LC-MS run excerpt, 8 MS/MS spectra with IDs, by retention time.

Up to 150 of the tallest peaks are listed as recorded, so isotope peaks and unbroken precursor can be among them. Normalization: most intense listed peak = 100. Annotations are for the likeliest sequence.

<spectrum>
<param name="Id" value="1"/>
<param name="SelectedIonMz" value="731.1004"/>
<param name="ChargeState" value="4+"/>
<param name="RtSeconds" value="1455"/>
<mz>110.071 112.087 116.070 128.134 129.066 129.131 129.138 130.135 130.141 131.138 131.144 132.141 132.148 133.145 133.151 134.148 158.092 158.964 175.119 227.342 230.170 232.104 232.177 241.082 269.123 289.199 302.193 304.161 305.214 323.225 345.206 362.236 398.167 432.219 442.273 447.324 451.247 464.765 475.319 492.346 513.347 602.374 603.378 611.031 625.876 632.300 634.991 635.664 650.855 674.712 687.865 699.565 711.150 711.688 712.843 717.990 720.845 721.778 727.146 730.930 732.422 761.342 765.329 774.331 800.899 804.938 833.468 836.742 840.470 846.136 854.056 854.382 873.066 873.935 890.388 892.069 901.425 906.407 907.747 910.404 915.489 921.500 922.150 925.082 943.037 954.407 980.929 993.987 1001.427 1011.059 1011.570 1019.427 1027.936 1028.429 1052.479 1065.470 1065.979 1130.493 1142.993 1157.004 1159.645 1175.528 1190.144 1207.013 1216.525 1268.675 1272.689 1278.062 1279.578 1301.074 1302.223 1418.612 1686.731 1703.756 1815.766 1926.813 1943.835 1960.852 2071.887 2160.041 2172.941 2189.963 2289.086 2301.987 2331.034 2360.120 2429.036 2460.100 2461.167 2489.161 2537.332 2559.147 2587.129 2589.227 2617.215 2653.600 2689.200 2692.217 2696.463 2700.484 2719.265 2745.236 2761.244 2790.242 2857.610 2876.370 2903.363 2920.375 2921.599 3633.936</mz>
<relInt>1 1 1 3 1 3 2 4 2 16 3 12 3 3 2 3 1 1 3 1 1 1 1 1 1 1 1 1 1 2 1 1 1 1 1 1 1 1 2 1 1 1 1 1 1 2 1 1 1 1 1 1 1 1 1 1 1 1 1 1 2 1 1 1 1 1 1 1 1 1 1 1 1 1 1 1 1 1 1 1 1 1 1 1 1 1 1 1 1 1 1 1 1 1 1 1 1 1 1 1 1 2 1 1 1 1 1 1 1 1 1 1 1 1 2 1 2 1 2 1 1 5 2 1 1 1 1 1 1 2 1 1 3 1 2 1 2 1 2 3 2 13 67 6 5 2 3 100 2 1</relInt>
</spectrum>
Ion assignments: 112.087 [imm. R-NH3]; 128.134 [reporter ion]; 129.131 [reporter ion]; 129.138 [reporter ion]; 130.135 [reporter ion]; 130.141 [reporter ion]; 131.138 [reporter ion]; 131.144 [reporter ion]; 132.141 [reporter ion]; 132.148 [reporter ion]; 133.145 [reporter ion]; 133.151 [reporter ion]; 134.148 [reporter ion]; 158.092 [y1-NH3]; 175.119 [y1]; 304.161 [y2]; 305.214 [cleaved tag]; 362.236 [b1]; 432.219 [y3]; 447.324 [a2]; 475.319 [b2]; 603.378 [b3]; 632.300 [y5]; 634.991 [b13+++]; 687.865 [b9++]; 761.342 [y6]; 765.329 [y12-H2O++]; 774.331 [y12++]; 800.899 [b11-NH3++]; 833.468 [b5]; 854.056 [y20+++]; 873.935 [b12++]; 890.388 [y7]; 980.929 [y15++]; 1019.427 [y8]; 1175.528 [y9]; 1418.612 [y11]; 1686.731 [y13-NH3]; 1703.756 [y13]; 1815.766 [y14-NH3]; 1943.835 [y15-NH3]; 1960.852 [y15]; 2071.887 [y16-NH3]; 2172.941 [y17-NH3]; 2189.963 [y17]; 2301.987 [y18-NH3]; 2429.036 [y19-H2O]
Match: [TMTpro]-GLQETQQERENEREEEAEQER, probability 0.90

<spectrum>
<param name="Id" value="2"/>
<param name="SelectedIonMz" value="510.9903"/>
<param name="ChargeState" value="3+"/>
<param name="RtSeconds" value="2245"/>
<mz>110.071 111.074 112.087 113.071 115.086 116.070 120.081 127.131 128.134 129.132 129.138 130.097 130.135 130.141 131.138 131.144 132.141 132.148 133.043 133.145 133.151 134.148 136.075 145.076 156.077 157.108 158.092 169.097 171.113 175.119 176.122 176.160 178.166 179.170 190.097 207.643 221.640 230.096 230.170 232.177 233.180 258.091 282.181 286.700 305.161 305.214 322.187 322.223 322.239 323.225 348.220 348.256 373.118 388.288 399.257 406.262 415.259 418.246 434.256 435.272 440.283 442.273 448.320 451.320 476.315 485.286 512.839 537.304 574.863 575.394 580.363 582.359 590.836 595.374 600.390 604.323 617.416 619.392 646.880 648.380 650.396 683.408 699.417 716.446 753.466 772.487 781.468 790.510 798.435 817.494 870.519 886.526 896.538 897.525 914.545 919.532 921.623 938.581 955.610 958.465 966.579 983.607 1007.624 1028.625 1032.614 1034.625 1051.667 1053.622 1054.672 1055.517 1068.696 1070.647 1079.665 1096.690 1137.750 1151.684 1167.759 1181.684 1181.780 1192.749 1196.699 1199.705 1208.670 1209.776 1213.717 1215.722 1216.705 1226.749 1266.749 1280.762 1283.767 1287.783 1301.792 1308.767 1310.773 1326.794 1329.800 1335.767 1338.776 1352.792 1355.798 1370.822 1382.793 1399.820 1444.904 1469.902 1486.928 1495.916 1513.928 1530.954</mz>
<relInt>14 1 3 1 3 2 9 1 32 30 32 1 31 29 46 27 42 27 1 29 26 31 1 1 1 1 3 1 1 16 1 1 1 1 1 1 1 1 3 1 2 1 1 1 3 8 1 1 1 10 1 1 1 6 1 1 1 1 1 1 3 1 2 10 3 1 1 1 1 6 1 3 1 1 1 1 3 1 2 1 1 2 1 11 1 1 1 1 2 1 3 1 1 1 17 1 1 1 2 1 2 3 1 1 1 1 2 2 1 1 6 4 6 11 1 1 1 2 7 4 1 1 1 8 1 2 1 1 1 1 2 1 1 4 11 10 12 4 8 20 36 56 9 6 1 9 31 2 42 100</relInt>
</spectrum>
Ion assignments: 112.087 [imm. R-NH3]; 120.081 [imm. F]; 127.131 [reporter ion]; 128.134 [reporter ion]; 129.132 [reporter ion]; 129.138 [reporter ion]; 130.135 [reporter ion]; 130.141 [reporter ion]; 131.138 [reporter ion]; 131.144 [reporter ion]; 132.141 [reporter ion]; 132.148 [reporter ion]; 133.145 [reporter ion]; 133.151 [reporter ion]; 134.148 [reporter ion]; 157.108 [y1-H2O]; 158.092 [y1-NH3]; 175.119 [y1]; 176.122 [y1 iso1]; 305.161 [y2-NH3]; 305.214 [cleaved tag]; 322.187 [y2]; 399.257 [b4-H2O++]; 418.246 [y3-NH3]; 435.272 [y3]; 600.390 [b2-NH3]; 617.416 [b2]; 619.392 [y5]; 699.417 [y6-NH3]; 716.446 [y6]; 817.494 [y7]; 896.538 [y8-H2O]; 897.525 [y8-NH3]; 914.545 [y8]; 955.610 [a6]; 966.579 [b6-NH3]; 983.607 [b6]; 1053.622 [y9-NH3]; 1068.696 [a7]; 1070.647 [y9]; 1079.665 [b7-NH3]; 1096.690 [b7]; 1181.780 [a8]; 1192.749 [b8-NH3]; 1209.776 [b8]; 1530.954 [prec]
Match: [TMTpro]-RRPTPALLFR, probability 0.99

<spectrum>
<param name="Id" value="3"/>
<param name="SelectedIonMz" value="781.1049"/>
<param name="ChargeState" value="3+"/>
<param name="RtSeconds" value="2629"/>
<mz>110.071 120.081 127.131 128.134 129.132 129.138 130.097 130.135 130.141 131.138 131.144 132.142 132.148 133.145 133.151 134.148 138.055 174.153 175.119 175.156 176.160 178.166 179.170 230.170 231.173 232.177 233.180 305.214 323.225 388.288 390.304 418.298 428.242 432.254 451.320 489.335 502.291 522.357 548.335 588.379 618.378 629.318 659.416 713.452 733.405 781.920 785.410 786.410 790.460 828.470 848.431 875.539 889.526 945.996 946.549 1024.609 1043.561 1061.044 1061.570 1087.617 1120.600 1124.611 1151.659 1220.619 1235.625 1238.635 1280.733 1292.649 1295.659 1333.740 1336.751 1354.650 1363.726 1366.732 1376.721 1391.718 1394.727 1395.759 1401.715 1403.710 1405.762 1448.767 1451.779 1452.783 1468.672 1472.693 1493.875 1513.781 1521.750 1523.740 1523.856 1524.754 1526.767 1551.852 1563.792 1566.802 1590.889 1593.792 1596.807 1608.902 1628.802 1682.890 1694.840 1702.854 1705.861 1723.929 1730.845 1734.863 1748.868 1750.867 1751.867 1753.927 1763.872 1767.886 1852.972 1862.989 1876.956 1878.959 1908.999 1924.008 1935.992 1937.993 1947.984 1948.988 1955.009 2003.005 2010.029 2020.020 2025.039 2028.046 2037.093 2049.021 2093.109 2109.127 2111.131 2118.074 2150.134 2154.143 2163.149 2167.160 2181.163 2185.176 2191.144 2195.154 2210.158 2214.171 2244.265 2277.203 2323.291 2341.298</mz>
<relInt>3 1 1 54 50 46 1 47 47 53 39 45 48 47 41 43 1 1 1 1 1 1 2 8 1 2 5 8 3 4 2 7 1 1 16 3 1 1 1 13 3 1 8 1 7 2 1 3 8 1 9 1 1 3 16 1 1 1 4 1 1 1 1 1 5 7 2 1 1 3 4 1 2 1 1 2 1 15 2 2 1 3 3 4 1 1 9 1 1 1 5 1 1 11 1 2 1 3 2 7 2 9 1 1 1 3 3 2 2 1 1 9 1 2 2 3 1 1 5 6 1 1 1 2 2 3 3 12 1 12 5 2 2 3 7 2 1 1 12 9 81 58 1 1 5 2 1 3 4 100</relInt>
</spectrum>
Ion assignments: 110.071 [imm. H]; 127.131 [reporter ion]; 128.134 [reporter ion]; 129.132 [reporter ion]; 129.138 [reporter ion]; 130.135 [reporter ion]; 130.141 [reporter ion]; 131.138 [reporter ion]; 131.144 [reporter ion]; 132.142 [reporter ion]; 132.148 [reporter ion]; 133.145 [reporter ion]; 133.151 [reporter ion]; 134.148 [reporter ion]; 305.214 [cleaved tag]; 390.304 [a1]; 418.298 [b1]; 451.320 [y1]; 489.335 [b2]; 588.379 [y2]; 618.378 [b3]; 659.416 [y3]; 733.405 [b4]; 790.460 [y4]; 848.431 [b5]; 889.526 [y5]; 945.996 [b12++]; 946.549 [y6]; 1043.561 [y7-H2O]; 1061.570 [y7]; 1280.733 [b6]; 1395.759 [b7]; 1452.783 [b8]; 1493.875 [y8]; 1523.856 [a9]; 1551.852 [b9]; 1590.889 [y9-H2O]; 1608.902 [y9]; 1682.890 [b10]; 1723.929 [y10]; 1753.927 [b11]; 1852.972 [y11]; 1924.008 [y12]; 2341.298 [prec]
Match: [TMTpro]-LAEDDK[TMTpro]DGVMAHK[TMTpro], probability 0.99

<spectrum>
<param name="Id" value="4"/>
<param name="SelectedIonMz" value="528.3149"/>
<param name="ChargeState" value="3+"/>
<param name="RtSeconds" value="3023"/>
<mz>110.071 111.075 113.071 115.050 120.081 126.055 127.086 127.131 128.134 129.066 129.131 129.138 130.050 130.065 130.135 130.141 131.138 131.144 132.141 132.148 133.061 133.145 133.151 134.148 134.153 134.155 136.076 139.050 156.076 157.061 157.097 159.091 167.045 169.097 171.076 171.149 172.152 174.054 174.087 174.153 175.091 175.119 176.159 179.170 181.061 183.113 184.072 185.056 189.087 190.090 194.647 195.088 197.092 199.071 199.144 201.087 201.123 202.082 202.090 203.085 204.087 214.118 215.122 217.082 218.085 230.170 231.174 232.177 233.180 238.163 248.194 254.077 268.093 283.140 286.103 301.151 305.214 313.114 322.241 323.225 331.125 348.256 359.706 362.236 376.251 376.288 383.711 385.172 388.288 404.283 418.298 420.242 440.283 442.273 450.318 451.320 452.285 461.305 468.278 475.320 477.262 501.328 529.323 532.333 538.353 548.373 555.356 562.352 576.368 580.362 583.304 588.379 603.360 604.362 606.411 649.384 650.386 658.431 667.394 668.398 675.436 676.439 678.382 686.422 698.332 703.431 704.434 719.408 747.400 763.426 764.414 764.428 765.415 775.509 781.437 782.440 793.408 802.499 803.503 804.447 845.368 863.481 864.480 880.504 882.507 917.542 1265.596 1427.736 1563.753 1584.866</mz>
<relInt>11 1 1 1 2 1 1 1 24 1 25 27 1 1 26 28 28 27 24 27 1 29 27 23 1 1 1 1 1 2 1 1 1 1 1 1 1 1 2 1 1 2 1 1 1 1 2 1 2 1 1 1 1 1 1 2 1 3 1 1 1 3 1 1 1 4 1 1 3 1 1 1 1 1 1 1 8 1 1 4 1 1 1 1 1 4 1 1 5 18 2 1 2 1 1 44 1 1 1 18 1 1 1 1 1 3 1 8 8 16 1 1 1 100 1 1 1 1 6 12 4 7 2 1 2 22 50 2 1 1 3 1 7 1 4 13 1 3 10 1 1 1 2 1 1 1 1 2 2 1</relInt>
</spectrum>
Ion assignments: 127.131 [reporter ion]; 128.134 [reporter ion]; 129.131 [reporter ion]; 129.138 [reporter ion]; 130.135 [reporter ion]; 130.141 [reporter ion]; 131.138 [reporter ion]; 131.144 [reporter ion]; 132.141 [reporter ion]; 132.148 [reporter ion]; 133.145 [reporter ion]; 133.151 [reporter ion]; 134.148 [reporter ion]; 134.153 [reporter ion]; 134.155 [reporter ion]; 171.149 [VV-CO internal]; 174.087 [NS-CO internal]; 175.091 [NS-CO internal iso1]; 184.072 [NS-H2O internal]; 189.087 [SE-CO internal]; 190.090 [SE-CO internal iso1]; 199.071 [SE-H2O internal]; 199.144 [VV internal]; 201.087 [AE internal]; 202.082 [NS internal]; 202.090 [AE internal iso1]; 203.085 [NS internal iso1]; 214.118 [VN internal]; 215.122 [VN internal iso1]; 217.082 [SE internal]; 218.085 [SE internal iso1]; 283.140 [VNS-H2O internal]; 301.151 [VNS internal]; 305.214 [cleaved tag]; 313.114 [NSE-H2O internal]; 331.125 [NSE internal]; 376.288 [a1]; 404.283 [b1]; 451.320 [y1]; 475.320 [b2]; 562.352 [y2-H2O]; 576.368 [a3]; 580.362 [y2]; 604.362 [b3]; 649.384 [y3-H2O]; 667.394 [y3]; 675.436 [a4]; 703.431 [b4]; 763.426 [y4-H2O]; 764.414 [y4-NH3]; 764.428 [y4-H2O iso1]; 781.437 [y4]; 802.499 [b5]; 863.481 [y5-NH3]; 880.504 [y5]
Match: [TMTpro]-VAEVVNSEK[TMTpro], probability 0.99

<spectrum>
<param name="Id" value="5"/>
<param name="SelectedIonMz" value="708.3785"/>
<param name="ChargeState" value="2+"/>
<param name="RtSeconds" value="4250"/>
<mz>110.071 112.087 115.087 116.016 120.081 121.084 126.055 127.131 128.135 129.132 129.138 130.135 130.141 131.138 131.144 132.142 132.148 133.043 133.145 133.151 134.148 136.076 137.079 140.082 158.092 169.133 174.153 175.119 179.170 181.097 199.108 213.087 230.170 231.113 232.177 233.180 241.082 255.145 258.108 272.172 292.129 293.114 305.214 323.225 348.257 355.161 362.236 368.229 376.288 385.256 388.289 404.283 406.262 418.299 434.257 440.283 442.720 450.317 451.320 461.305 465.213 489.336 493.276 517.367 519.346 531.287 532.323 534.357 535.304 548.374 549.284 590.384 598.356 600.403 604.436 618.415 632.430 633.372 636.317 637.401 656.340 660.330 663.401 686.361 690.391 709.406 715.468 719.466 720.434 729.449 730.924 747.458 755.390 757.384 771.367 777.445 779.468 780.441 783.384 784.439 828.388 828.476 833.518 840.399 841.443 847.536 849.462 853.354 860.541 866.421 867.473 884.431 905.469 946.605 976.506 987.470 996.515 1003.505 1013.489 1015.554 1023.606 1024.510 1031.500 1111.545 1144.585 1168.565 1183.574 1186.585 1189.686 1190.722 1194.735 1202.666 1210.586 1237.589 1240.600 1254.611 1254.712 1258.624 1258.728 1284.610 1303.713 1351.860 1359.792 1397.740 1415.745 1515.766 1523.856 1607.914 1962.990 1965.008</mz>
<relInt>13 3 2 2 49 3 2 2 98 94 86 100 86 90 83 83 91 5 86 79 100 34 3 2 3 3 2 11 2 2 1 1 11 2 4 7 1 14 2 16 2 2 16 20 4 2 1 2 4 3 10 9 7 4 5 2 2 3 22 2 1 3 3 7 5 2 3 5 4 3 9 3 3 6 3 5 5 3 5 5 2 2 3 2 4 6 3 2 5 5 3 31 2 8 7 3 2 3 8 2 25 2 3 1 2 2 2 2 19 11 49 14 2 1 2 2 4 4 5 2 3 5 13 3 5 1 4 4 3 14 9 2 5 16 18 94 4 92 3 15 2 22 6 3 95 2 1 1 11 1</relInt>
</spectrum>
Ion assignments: 112.087 [imm. R-NH3]; 120.081 [imm. F]; 121.084 [imm. F iso1]; 127.131 [reporter ion]; 128.135 [reporter ion]; 129.132 [reporter ion]; 129.138 [reporter ion]; 130.135 [reporter ion]; 130.141 [reporter ion]; 131.138 [reporter ion]; 131.144 [reporter ion]; 132.142 [reporter ion]; 132.148 [reporter ion]; 133.145 [reporter ion]; 133.151 [reporter ion]; 134.148 [reporter ion]; 158.092 [y1-NH3]; 175.119 [y1]; 255.145 [y2-NH3]; 272.172 [y2]; 305.214 [cleaved tag]; 368.229 [y3-NH3]; 385.256 [y3]; 406.262 [a1]; 434.257 [b1]; 532.323 [y4]; 549.284 [b2]; 633.372 [y5]; 636.317 [b3]; 755.390 [a4]; 780.441 [y6]; 783.384 [b4]; 849.462 [y7-H2O]; 866.421 [b5-H2O]; 867.473 [y7]; 884.431 [b5]; 1003.505 [a6]; 1013.489 [b6-H2O]; 1031.500 [b6]; 1144.585 [b7]; 1415.745 [prec]
Match: [TMTpro]-EDSFTFIPR, probability 0.99

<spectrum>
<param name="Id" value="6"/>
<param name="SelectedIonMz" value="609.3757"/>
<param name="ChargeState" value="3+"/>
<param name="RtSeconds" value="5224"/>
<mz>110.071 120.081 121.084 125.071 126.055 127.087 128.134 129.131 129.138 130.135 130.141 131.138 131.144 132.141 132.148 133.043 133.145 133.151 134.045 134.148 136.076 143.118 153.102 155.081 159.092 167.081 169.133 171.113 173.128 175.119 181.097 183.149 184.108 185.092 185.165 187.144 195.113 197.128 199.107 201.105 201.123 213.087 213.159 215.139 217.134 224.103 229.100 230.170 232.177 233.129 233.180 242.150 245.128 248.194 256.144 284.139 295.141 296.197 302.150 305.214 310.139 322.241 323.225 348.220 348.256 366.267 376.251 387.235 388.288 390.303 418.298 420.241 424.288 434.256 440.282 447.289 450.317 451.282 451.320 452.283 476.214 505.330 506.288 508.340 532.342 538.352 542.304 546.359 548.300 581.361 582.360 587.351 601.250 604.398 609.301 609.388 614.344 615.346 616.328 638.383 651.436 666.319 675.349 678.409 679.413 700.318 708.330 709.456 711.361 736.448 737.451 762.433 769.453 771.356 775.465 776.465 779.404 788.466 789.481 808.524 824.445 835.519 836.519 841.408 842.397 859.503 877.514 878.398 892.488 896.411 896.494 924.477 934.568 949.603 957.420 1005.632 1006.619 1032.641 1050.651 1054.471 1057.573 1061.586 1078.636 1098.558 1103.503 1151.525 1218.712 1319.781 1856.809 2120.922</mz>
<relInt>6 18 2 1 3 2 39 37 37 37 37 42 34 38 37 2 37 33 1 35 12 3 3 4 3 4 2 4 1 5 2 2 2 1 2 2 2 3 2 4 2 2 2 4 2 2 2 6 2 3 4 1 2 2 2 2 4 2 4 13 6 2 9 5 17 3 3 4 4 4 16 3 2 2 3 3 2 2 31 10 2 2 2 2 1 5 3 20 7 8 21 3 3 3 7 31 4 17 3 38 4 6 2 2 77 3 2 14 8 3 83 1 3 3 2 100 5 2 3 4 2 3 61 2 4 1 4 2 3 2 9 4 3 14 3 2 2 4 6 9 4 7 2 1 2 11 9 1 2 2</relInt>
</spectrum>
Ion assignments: 128.134 [reporter ion]; 129.131 [reporter ion]; 129.138 [reporter ion]; 130.135 [reporter ion]; 130.141 [reporter ion]; 131.138 [reporter ion]; 131.144 [reporter ion]; 132.141 [reporter ion]; 132.148 [reporter ion]; 133.145 [reporter ion]; 133.151 [reporter ion]; 134.148 [reporter ion]; 136.076 [imm. Y]; 171.113 [TP-CO internal]; 181.097 [TP-H2O internal]; 185.165 [VL-CO internal]; 187.144 [LT-CO internal]; 195.113 [PP internal]; 197.128 [LT-H2O internal]; 199.107 [TP internal]; 201.105 [PM-CO internal]; 213.159 [VL internal]; 215.139 [LT internal]; 229.100 [PM internal]; 305.214 [cleaved tag]; 390.303 [a1]; 418.298 [b1]; 451.320 [y1]; 581.361 [b2]; 582.360 [y2]; 638.383 [b3]; 679.413 [y3]; 709.456 [a4]; 737.451 [b4]; 776.465 [y4]; 808.524 [a5]; 836.519 [b5]; 859.503 [y5-H2O]; 877.514 [y5]; 949.603 [b6]; 1032.641 [b7-H2O]; 1050.651 [b7]
Match: [TMTpro]-LYGVVLTPPMK[TMTpro], probability 0.99

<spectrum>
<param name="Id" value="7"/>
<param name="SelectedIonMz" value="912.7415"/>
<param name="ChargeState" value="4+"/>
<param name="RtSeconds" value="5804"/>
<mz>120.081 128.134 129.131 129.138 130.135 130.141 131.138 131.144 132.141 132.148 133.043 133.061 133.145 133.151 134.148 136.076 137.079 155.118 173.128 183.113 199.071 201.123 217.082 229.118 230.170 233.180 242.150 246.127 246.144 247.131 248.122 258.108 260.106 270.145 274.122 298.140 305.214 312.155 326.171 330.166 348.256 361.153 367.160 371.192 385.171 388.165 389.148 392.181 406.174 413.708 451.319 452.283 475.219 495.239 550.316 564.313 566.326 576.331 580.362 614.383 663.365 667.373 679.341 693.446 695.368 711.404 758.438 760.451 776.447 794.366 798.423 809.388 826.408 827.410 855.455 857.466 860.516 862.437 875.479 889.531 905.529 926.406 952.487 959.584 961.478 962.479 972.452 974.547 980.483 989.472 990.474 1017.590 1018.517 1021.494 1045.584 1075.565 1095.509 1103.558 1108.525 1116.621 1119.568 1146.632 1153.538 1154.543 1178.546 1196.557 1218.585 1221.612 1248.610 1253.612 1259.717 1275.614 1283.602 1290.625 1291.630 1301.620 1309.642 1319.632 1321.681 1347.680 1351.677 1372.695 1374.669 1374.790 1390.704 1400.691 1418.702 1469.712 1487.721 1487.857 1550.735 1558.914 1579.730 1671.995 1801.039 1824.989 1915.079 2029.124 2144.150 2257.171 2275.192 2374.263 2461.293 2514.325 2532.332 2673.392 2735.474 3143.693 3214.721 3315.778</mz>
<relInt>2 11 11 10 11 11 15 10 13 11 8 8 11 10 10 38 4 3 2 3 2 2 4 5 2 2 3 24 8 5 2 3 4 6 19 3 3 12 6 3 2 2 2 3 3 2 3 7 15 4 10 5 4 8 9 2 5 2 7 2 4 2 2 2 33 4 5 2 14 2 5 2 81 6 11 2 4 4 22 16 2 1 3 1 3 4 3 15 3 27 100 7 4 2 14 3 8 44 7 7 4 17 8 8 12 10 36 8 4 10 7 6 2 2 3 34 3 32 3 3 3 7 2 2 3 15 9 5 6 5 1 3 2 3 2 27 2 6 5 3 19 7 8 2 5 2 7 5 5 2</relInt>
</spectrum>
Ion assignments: 128.134 [reporter ion]; 129.131 [reporter ion]; 129.138 [reporter ion]; 130.135 [reporter ion]; 130.141 [reporter ion]; 131.138 [reporter ion]; 131.144 [reporter ion]; 132.141 [reporter ion]; 132.148 [reporter ion]; 133.145 [reporter ion]; 133.151 [reporter ion]; 134.148 [reporter ion]; 305.214 [cleaved tag]; 451.319 [y1]; 550.316 [b3]; 580.362 [y2]; 693.446 [y3]; 760.451 [b5]; 857.466 [b6-H2O]; 875.479 [b6]; 905.529 [y5]; 974.547 [b7]; 1017.590 [a8]; 1045.584 [b8]; 1116.621 [b9]; 1374.790 [y9]; 1558.914 [y11]; 1671.995 [y12]; 1801.039 [y13]; 1915.079 [y14]; 2029.124 [y15]; 2144.150 [y16]; 2275.192 [y17]; 2374.263 [y18]; 2461.293 [y19]; 2514.325 [y20-H2O]; 2532.332 [y20]
Match: [TMTpro]-GSTPLDVAAASVMDNNELALALREPDLEK[TMTpro], probability 0.90

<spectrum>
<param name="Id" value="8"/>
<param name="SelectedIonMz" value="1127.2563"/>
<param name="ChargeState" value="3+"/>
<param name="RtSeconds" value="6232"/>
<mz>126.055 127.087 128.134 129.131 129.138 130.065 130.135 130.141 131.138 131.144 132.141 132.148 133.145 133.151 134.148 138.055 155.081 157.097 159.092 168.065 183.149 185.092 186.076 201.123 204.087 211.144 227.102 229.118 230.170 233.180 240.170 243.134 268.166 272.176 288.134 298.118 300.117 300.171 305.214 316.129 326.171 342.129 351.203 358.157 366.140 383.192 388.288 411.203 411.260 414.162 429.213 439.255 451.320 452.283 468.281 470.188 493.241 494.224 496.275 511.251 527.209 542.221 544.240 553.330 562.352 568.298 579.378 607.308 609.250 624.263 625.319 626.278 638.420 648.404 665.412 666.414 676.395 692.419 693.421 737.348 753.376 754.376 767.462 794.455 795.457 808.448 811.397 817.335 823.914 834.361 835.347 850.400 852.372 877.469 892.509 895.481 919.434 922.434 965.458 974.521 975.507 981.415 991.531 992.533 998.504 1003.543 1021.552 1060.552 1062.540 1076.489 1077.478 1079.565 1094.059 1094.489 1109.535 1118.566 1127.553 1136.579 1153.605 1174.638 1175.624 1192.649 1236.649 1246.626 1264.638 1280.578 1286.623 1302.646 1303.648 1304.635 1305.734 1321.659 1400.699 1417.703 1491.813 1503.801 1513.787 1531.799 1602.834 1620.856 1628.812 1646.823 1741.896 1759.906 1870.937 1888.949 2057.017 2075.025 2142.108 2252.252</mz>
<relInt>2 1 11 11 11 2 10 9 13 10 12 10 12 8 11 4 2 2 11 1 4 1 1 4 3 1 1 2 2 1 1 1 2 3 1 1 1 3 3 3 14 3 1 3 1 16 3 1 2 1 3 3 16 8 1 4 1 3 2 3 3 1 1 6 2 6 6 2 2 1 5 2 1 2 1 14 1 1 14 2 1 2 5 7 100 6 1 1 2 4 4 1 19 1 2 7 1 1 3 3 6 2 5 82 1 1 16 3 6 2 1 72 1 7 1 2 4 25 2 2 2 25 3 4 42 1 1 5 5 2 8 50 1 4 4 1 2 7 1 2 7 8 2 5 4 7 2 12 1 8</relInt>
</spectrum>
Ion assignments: 127.087 [GP-CO internal]; 128.134 [reporter ion]; 129.131 [reporter ion]; 129.138 [reporter ion]; 130.135 [reporter ion]; 130.141 [reporter ion]; 131.138 [reporter ion]; 131.144 [reporter ion]; 132.141 [reporter ion]; 132.148 [reporter ion]; 133.145 [reporter ion]; 133.151 [reporter ion]; 134.148 [reporter ion]; 155.081 [GP internal]; 157.097 [SP-CO internal]; 159.092 [imm. W]; 183.149 [PL-CO internal]; 185.092 [SP internal]; 201.123 [IS internal]; 211.144 [PL internal]; 227.102 [EP internal]; 229.118 [LD internal]; 243.134 [LE internal]; 268.166 [GPL internal]; 272.176 [WL-CO internal]; 288.134 [EW-CO internal]; 298.118 [EW-H2O internal]; 300.117 [PSD internal]; 300.171 [WL internal]; 305.214 [cleaved tag]; 316.129 [EW internal]; 326.171 [PLD internal]; 342.129 [PED internal]; 383.192 [GPLD internal]; 411.203 [IEW-H2O internal]; 411.260 [LISP internal]; 414.162 [PSDN internal]; 429.213 [IEW internal]; 439.255 [PLDI internal]; 451.320 [y1]; 452.283 [b1]; 470.188 [PEDQ internal]; 527.209 [PEDQG internal]; 542.221 [PSDNQ internal]; 544.240 [DIEW internal]; 553.330 [b2]; 562.352 [y2-NH3]; 568.298 [PLDIE internal]; 579.378 [y2]; 624.263 [PEDQGP internal]; 638.420 [a3]; 648.404 [b3-H2O]; 666.414 [b3]; 676.395 [y3-NH3]; 693.421 [y3]; 754.376 [PLDIEW internal]; 767.462 [a4]; 795.457 [b4]; 808.448 [y4]; 877.469 [y5-H2O]; 892.509 [b5]; 895.481 [y5]; 974.521 [y6-H2O]; 975.507 [y6-NH3]; 992.533 [y6]; 1003.543 [b6-H2O]; 1021.552 [b6]; 1062.540 [y7-NH3]; 1079.565 [y7]; 1118.566 [b7-H2O]; 1136.579 [b7]; 1174.638 [y8-H2O]; 1175.624 [y8-NH3]; 1192.649 [y8]; 1236.649 [a8]; 1246.626 [b8-H2O]; 1264.638 [b8]; 1303.648 [b9-H2O]; 1304.635 [b9-NH3]; 1305.734 [y9]; 1321.659 [b9]; 1400.699 [b10-H2O]; 1491.813 [y10]; 1503.801 [a11]; 1513.787 [b11-H2O]; 1531.799 [b11]; 1602.834 [y11-H2O]; 1620.856 [y11]; 1628.812 [b12-H2O]; 1646.823 [b12]; 1741.896 [b13-H2O]; 1759.906 [b13]; 1870.937 [b14-H2O]; 1888.949 [b14]; 2057.017 [b15-H2O]; 2075.025 [b15]
Match: [TMTpro]-FTLEPEDQGPLDIEWLISPSDNQK[TMTpro], probability 0.99

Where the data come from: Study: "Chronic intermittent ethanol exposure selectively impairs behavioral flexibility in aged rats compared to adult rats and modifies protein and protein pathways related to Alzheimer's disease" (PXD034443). Source species: Rattus norvegicus. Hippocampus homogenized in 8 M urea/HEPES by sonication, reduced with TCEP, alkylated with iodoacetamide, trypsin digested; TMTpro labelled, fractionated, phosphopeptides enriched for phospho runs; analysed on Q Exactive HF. Digest: trypsin. Analysis was carried out on Q Exactive HF.